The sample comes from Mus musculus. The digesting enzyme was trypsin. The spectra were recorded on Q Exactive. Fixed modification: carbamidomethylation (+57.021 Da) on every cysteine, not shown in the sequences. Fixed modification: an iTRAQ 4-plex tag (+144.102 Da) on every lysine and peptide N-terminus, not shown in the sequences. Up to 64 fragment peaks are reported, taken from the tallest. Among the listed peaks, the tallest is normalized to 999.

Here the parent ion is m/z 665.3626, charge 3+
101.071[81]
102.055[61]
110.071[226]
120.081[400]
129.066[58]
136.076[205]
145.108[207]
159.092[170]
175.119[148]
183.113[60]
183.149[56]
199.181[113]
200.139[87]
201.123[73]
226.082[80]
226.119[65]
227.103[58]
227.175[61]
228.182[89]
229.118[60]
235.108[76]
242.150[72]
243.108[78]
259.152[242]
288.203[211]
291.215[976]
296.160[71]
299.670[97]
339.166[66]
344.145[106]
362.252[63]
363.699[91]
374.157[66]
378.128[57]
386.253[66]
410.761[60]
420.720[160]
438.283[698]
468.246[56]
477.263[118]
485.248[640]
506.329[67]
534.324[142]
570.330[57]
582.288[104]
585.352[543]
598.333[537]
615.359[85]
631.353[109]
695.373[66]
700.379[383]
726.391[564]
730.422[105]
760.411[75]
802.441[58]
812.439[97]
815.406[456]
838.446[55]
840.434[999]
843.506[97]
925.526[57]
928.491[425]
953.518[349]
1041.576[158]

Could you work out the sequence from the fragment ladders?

The precursor is at m/z 665.3626, its charge is 3+, and its neutral mass is 1993.066 Da.

y ladder as read from the C-terminus, with water plus a proton (19.018) as the base:
y1 291.215: +272.197 = K(+144.10)
y2 438.283: +147.068 = F
y3 585.352: +147.069 = F
y4 700.379: +115.027 = D
y5 815.406: +115.027 = D
y6 928.491: +113.085 = L/I
y7 1041.576: +113.085 = L/I
Subtract the last y ion from the whole peptide (MH+): 952.50 = a gap, left open

b ladder from the N-terminus, baseline proton = 1.007:
b1 259.152: +258.145 = N with the terminal +144.10
b3 485.248: +226.096 = possibly E + P
b4 598.333: +113.085 = L/I
b5 726.391: +128.058 = Q
b6 840.434: +114.043 = N
b7 953.518: +113.084 = L/I

Result: N{226.096}LQNLLLDDFFK, incomplete where a mass is shown. I and L are not distinguished.

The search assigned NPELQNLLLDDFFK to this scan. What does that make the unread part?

226.096: PE, 226.095 by calculation
The peptide's calculated mass is 1993.076 Da.

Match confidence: confident
Marked peaks: immonium Q at 101.071 | immonium E at 102.055 | immonium F at 120.081 | intact tag at 145.108 | int. LL-28 at 199.181 | int. LD-28 at 201.123 | int. PE at 227.103 | int. LL at 227.175 | int. LD at 229.118 | int. LQ at 242.150 | int. QN at 243.108 | b1 at 259.152 | y1 at 291.215 | int. LDD at 344.145 | int. DDF at 378.128 | y2 at 438.283 | int. PELQ at 468.246 | b3 at 485.248 | int. PELQN at 582.288 | y3 at 585.352 | b4 at 598.333 | int. PELQNL at 695.373 | y4 at 700.379 | b5 at 726.391 | a6 at 812.439 | y5 at 815.406 | b6 at 840.434 | a7 at 925.526 | y6 at 928.491 | b7 at 953.518 | y7 at 1041.576